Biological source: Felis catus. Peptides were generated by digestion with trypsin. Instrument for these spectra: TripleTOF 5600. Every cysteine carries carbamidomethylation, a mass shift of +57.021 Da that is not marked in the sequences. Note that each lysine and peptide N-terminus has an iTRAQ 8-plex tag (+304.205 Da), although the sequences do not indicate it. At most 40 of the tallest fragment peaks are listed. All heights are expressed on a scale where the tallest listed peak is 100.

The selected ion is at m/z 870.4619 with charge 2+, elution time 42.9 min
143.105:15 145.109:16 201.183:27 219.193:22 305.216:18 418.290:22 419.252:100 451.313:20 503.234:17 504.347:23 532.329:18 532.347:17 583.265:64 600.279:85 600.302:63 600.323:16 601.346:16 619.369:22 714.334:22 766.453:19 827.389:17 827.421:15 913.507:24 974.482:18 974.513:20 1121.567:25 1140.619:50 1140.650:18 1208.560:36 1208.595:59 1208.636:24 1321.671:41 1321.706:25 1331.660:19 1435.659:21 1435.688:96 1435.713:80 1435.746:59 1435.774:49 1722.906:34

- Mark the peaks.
  305.216 intact tag, 419.252 b1+, 503.234 y4+, 504.347 a2+, 532.347 b2+, 583.265 y5-NH3+, 600.302 y5+, 619.369 b3+, 714.334 y6+, 766.453 b4+, 827.421 y7+, 913.507 b5+, 974.482 y8+, 1121.567 y9+, 1140.650 b7+, 1208.595 y10+, 1321.671 y11+

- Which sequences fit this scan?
  NLSFFLNPPCAR [99%]